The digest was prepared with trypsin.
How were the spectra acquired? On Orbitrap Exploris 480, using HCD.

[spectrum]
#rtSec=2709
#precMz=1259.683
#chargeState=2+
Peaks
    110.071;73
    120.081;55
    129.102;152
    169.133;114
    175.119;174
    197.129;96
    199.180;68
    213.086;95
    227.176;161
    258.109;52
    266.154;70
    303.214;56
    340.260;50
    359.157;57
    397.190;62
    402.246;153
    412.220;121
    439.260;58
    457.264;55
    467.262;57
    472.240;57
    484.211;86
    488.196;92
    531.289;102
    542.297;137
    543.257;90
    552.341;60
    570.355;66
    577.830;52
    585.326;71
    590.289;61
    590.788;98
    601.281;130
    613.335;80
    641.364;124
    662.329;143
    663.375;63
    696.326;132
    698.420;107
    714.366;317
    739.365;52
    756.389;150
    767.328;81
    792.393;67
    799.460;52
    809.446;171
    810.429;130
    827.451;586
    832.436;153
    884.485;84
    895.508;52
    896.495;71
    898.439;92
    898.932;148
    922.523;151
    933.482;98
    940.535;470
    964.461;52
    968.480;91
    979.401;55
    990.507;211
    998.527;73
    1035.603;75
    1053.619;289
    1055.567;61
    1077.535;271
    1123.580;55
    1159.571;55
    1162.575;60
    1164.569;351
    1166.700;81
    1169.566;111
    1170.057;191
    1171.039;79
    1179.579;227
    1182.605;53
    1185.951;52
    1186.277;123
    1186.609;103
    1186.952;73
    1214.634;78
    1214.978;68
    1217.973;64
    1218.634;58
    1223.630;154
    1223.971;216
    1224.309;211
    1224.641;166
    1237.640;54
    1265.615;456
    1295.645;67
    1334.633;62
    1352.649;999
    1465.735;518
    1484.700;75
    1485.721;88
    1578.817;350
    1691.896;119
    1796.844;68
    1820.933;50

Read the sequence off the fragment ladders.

With a charge of 2+, the precursor at m/z 1259.683 amounts to 2517.351 Da as a neutral molecule.

y series (read from the C-terminus; start 19.018, water plus a proton):
y1 175.119: +156.101 = R
y ion 402.246: +227.127 = perhaps A + R, or L/I + N, or Q + V (order unknown)
y ion 531.289: +129.043 = E
y ion 662.329: +131.040 = M
y ion 832.436: +170.107 = perhaps A + V, or G + L/I (order unknown)
y ion 933.482: +101.046 = T
y ion 990.507: +57.025 = G
y ion 1077.535: +87.028 = S
y ion 1164.569: +87.034 = S
y ion 1265.615: +101.046 = T
y ion 1352.649: +87.034 = S
y ion 1465.735: +113.086 = L/I
y ion 1578.817: +113.082 = L/I
y ion 1691.896: +113.079 = L/I
y ion 1820.933: +129.037 = E
Gap from the last y ion to MH+: 697.43 = a gap (residues unknown)

The b-ion series, read from the N-terminus, with a start of 1.007 (one proton):
b2 227.176: +226.169 = possibly L/I + L/I
b3 340.260: +113.084 = L/I
b5 570.355: +230.095 = perhaps E + T, or M + V (order unknown)
b7 827.451: +257.096 = perhaps E + Q (order unknown)
b8 940.535: +113.084 = L/I
b9 1053.619: +113.084 = L/I
b10 1166.700: +113.081 = L/I

Given the precursor mass, the b ion at 570.355 and the y ion at 1820.933 break bonds that are 128.08 apart: Q

What the steps support is <226.169>L<230.095>QELLLSTSSGT<170.107>ME<227.127>R; they leave the rest open. Leu and Ile weigh the same, so both are written L.

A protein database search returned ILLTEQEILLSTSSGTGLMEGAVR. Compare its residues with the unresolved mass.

IL accounts for the 226.169 gap (calc. 226.168).
TE accounts for the 230.095 gap (calc. 230.090).
GL accounts for the 170.107 gap (calc. 170.106).
GAV accounts for the 227.127 gap (calc. 227.127).
Whole peptide: calculated 2517.336 Da, measured 2517.351.

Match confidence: 99%
Peaks accounted for: y1 = 175.119, y4 = 402.246, y5 = 531.289, y6 = 662.329, y8 = 832.436, y9 = 933.482, y10 = 990.507, y11 = 1077.535, y12 = 1164.569, y13 = 1265.615, y14 = 1352.649, y15 = 1465.735, y16 = 1578.817, y17 = 1691.896, y18 = 1820.933, b2 = 227.176, b3 = 340.260, b5 = 570.355, b7 = 827.451, b8 = 940.535, b9 = 1053.619, b10 = 1166.700, y14-H2O = 1334.633, b5-H2O = 552.341, b7-H2O = 809.446, b7-NH3 = 810.429, b8-H2O = 922.523, b9-H2O = 1035.603, a2 = 199.180, a7 = 799.460, int. EQ = 258.109, int. TEQ = 359.157, int. LLTE = 457.264, int. LTEQ = 472.240, int. TEQE = 488.196